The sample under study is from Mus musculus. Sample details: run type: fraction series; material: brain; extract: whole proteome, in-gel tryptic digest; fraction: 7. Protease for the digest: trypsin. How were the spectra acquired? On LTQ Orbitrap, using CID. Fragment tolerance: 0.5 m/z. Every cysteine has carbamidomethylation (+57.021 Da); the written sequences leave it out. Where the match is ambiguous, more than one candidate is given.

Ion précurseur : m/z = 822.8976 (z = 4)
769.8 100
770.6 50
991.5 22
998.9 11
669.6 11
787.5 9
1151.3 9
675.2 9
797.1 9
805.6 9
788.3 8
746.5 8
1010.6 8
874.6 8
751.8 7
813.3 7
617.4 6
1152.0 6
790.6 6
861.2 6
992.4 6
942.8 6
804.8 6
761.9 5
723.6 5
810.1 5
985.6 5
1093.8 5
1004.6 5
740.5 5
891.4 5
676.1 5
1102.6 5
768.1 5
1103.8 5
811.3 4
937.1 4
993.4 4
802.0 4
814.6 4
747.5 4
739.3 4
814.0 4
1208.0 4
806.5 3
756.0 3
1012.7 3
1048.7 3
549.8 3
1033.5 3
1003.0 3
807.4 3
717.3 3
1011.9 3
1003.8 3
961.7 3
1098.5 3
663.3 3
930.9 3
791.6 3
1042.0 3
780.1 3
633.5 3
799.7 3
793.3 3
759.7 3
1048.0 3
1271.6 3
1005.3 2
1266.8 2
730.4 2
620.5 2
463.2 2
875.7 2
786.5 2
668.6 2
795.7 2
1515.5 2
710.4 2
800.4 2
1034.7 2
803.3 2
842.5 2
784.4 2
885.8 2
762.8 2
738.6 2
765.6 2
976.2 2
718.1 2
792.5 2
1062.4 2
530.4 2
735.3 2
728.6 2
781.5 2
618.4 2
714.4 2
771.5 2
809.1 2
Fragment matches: 530.4 y5, 617.4 y6, 746.5 y7, 874.6 y8, 1102.6 y10, 463.2 b4, 1098.5 b10, 797.1 b15++, 1151.3 b21++, 998.9 y28-H2O+++ or y28-NH3+++, 618.4 y6 isotope, 747.5 y7 isotope, 875.7 y8 isotope
Putative peptide: FEGEPATHTQPGVQLQSNTYDLQESNVGLK as its M+1 isotope
How sure: long shot, 30%
Alternative assignments: FEGEPATHTQPGVQLQSN[Deamidated]TYDLQESNVGLK (long shot, 20%); FEGEPATHTQPGVQLQ[Deamidated]SNTYDLQESNVGLK (long shot, 15%); FEGEPATHTQPGVQ[Deamidated]LQSNTYDLQESNVGLK (long shot, 15%)
Taxon: Mus musculus; Observed mass: 3287.561 Da (M+1 peak)